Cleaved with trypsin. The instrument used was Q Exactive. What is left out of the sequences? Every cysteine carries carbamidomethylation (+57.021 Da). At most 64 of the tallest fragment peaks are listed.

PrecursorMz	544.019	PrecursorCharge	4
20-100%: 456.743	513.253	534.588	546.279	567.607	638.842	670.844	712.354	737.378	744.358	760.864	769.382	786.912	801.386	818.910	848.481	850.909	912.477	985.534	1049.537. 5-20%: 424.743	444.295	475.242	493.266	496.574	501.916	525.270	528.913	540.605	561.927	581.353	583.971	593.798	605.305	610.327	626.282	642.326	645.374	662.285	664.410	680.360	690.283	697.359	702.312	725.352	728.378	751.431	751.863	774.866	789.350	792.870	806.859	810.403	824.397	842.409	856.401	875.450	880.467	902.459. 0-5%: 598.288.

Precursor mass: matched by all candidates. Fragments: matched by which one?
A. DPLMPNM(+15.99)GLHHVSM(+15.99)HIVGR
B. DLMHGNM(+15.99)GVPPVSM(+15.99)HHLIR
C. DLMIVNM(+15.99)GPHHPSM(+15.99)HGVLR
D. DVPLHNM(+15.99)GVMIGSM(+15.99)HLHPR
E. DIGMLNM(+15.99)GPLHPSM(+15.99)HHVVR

DLMIVNM(+15.99)GPHHPSM(+15.99)HGVLR, choice C.

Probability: 0.99
Assignments:
y8-CH4SO^2+	424.74
y4	444.30
y8^2+	456.74
y13^3+	496.57
y9^2+	525.27
y14^3+	534.59
y15^3+	567.61
y5	581.35
y10^2+	593.80
y16^3+	605.31
y11-CH4SO^2+	610.33
y12-CH4SO^2+	638.84
y11^2+	642.33
y12^2+	670.84
y13-CH4SO^2+	712.35
y6	728.38
y13^2+	744.36
y14-CH4SO^2+	769.38
y14-NH3^2+	792.87
y14^2+	801.39
y15-CH4SO^2+	818.91
y15-NH3^2+	842.41
y8-CH4SO	848.48
y15^2+	850.91
y8	912.48
y9-CH4SO	985.53
y9	1049.54